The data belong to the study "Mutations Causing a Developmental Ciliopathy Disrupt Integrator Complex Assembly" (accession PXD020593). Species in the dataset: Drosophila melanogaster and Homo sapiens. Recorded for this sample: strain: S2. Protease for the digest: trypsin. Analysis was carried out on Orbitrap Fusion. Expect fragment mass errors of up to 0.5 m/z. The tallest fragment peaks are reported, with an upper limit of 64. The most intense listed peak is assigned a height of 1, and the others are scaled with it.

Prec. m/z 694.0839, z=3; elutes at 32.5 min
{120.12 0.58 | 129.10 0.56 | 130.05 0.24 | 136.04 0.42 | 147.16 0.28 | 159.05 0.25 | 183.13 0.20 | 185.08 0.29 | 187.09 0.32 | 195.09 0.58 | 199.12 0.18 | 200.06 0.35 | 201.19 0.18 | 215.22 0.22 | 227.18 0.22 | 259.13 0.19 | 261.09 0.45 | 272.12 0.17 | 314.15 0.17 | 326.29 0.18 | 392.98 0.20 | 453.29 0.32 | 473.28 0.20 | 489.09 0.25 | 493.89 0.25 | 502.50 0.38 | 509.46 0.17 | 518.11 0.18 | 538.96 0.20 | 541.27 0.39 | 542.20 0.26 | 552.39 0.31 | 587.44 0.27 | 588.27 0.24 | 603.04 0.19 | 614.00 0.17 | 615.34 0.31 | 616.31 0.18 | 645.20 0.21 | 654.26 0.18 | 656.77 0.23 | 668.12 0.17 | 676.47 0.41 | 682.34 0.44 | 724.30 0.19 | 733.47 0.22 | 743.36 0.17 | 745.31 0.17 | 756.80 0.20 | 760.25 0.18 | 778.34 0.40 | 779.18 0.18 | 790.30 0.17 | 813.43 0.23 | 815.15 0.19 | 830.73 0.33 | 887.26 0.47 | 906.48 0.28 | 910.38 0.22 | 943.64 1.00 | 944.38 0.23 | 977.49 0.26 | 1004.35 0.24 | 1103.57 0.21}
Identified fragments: 147.16: y(1) +K; 261.09: y(3) +GG; 615.34: y(6) +LLQ; 778.34: y(7) +Y; 906.48: y(8) +K; 977.49: y(9) +A; 538.96: y(10)(2+) +V; 830.73: y(16)(2+); 887.26: y(17)(2+) +L; 943.64: y(18)(2+) +L; 195.09: b(2) +GH; 453.29: b(9)(2+); 1103.57: b(11) +VV; 552.39: b(11)(2+); 733.47: b(14)(2+) +AKY; 910.38: b(17)(2+) +LLQ; 129.10: y(1)-18; 187.09: y(2)-17; 493.89: b(10)-18(2+); 724.30: y(14)(2+) or b(14)-18(2+); 136.04: Imm-Y; 779.18: y(7) M+1
Rank 1: GHLLGRLASVVAKYLLQGGK
Conf.: 99%
Modifications: none
Monoisotopic mass: 2079.2317 Da
Precursor mass error: -0.9 ppm
Matched intensity: 44%
Backbone bonds with an ion: 11 of 19
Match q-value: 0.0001
Species: Drosophila melanogaster
Neutral mass: 2079.230 Da